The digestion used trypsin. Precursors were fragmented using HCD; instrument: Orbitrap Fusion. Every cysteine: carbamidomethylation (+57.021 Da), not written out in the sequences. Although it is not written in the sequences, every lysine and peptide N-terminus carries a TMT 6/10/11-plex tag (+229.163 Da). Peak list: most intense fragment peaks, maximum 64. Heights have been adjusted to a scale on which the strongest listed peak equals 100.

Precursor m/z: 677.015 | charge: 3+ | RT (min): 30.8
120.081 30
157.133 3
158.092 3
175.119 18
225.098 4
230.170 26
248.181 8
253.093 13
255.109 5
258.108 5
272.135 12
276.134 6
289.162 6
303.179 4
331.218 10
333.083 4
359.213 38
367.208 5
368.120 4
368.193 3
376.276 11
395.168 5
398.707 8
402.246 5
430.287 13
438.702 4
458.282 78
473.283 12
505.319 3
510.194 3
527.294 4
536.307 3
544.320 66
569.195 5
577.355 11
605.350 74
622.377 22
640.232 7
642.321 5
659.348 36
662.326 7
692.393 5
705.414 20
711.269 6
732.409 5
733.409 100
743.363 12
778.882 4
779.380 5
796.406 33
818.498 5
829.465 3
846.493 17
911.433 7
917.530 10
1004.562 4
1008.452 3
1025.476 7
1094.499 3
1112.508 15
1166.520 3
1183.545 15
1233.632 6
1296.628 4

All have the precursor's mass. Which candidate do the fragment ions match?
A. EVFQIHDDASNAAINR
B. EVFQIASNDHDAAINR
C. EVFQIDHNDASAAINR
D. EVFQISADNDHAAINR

Best fit: B
Ion types: b and y; matched: 14 for A, 23 for B, 14 for C and 19 for D.

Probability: 0.99
Assignments: 120.08 [imm F] | 158.09 [y1-NH3+] | 175.12 [y1+] | 225.10 [internal DH-CO] | 230.17 [tag ion] | 253.09 [internal DH] | 258.11 [internal DAA] | 272.14 [y2-NH3+] | 276.13 [internal FQ] | 289.16 [y2+] | 331.22 [a1+] | 359.21 [b1+] | 368.12 [internal DHD] | 395.17 [internal HDAA] | 398.71 [y7++] | 402.25 [y3+] | 430.29 [a2+] | 458.28 [b2+] | 473.28 [y4+] | 527.29 [y5-NH3+] | 544.32 [y5+] | 577.36 [a3+] | 605.35 [b3+] | 642.32 [y6-NH3+] | 659.35 [y6+] | 705.41 [a4+] | 733.41 [b4+] | 743.36 [b11++] | 778.88 [b12++] | 779.38 [y7-NH3+] | 796.41 [y7+] | 818.50 [a5+] | 829.47 [b5-NH3+] | 846.49 [b5+] | 911.43 [y8+] | 917.53 [b6+] | 1004.56 [b7+] | 1008.45 [y9-NH3+] | 1025.48 [y9+] | 1094.50 [y10-H2O+] | 1112.51 [y10+] | 1166.52 [y11-NH3+] | 1183.55 [y11+] | 1233.63 [b9+] | 1296.63 [y12+]